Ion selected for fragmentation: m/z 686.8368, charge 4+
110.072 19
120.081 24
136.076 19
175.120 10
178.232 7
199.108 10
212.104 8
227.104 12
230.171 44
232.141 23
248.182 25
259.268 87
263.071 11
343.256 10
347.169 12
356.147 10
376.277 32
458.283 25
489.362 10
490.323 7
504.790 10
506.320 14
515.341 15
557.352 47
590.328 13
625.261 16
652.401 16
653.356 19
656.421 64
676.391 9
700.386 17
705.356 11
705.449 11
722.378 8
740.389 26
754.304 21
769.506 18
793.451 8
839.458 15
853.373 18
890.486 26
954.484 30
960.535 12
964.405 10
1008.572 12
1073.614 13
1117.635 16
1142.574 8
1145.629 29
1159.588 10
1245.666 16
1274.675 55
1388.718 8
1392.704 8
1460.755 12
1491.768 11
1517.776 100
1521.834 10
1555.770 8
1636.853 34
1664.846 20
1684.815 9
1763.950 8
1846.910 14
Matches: {"[+229.1629]-TALHLNEHEWGFVQVEYDDGR": "99%"}
Monoisotopic mass: 2743.3193 Da; Bond coverage: 14 of 20; Source protein: Oligoribonuclease NrnB (nrnB, O31824); Position in protein: 90-110; Taxon: Bacillus subtilis; Neutral mass: 2743.318 Da; Order not fixed by the main ion series: T1-L3, L5-E7, V13-Q14, Y17-D18
Fragment annotation: 175.12 y1 +R, 232.14 y2 +G, 347.17 y3 +D, 625.26 y5 +YD, 754.30 y6 +E, 853.37 y7 +V, 515.34 b3 +[+229.1629]-TAL, 652.40 b4 +H, 1008.57 b7 +LNE, 504.79 b7^2+, 1145.63 b8 +H, 1274.68 b9 +E, 1460.76 b10 +W, 1517.78 b11 +G, 1664.85 b12 +F, 964.41 y8-17, 1117.64 a8, 1636.85 a12, 110.07 immonium H, 120.08 immonium F, 136.08 immonium Y, 230.17 tag ion

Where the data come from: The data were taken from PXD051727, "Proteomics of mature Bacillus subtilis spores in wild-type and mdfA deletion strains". The sample is from Bacillus subtilis PY79. Sample conditions: strain: PY79; material: mature spores; extract: high pH reversed-phase peptide fraction; fraction: 3. Proteolytic enzyme: trypsin. The instrument used was Orbitrap Fusion.